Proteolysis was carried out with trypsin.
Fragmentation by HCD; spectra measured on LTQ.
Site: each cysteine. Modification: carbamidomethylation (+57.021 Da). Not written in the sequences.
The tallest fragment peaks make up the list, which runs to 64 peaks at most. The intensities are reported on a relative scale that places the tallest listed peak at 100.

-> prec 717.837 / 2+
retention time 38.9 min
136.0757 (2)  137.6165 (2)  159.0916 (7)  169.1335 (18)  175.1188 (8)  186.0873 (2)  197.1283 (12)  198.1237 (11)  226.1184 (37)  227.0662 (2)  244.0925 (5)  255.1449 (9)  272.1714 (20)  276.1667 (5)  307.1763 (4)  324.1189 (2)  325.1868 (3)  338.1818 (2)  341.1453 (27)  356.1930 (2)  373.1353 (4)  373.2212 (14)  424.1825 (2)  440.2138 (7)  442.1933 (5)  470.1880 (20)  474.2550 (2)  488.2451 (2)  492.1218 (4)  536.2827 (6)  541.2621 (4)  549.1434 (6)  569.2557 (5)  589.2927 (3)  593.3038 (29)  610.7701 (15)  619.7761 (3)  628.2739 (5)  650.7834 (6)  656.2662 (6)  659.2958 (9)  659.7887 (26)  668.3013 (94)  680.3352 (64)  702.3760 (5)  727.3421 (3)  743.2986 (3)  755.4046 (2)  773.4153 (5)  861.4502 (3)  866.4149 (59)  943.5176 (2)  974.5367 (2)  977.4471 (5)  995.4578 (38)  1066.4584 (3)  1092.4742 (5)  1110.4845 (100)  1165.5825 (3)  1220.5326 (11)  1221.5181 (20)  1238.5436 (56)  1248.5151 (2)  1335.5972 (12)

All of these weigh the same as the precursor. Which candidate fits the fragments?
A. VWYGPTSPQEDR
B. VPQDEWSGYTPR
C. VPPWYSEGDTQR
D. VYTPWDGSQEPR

(B)
Ion matches (b and y): 3 for A, 17 for B, 6 for C and 4 for D.

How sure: confident
Fragment ions:
* 175.12 = y1
* 272.17 = y2
* 373.22 = y3
* 536.28 = y4
* 593.30 = y5
* 680.34 = y6
* 866.41 = y7
* 995.46 = y8
* 1110.48 = y9
* 1238.54 = y10
* 619.78 = y10++
* 1335.60 = y11
* 668.30 = y11++
* 197.13 = b2
* 325.19 = b3
* 440.21 = b4
* 569.26 = b5
* 255.14 = y2-NH3
* 356.19 = y3-NH3
* 977.45 = y8-H2O
* 1092.47 = y9-H2O
* 1220.53 = y10-H2O
* 1221.52 = y10-NH3
* 610.77 = y10-H2O++
* 659.30 = y11-H2O++
* 659.79 = y11-NH3++
* 307.18 = b3-H2O
* 169.13 = a2
* 541.26 = a5
* 198.12 = int PQ-CO
* 226.12 = int PQ
* 244.09 = int QD
* 341.15 = int PQD
* 373.14 = int QDE
* 470.19 = int PQDE
* 656.27 = int PQDEW
* 743.30 = int PQDEWS
* 136.08 = Imm-Y
* 159.09 = Imm-W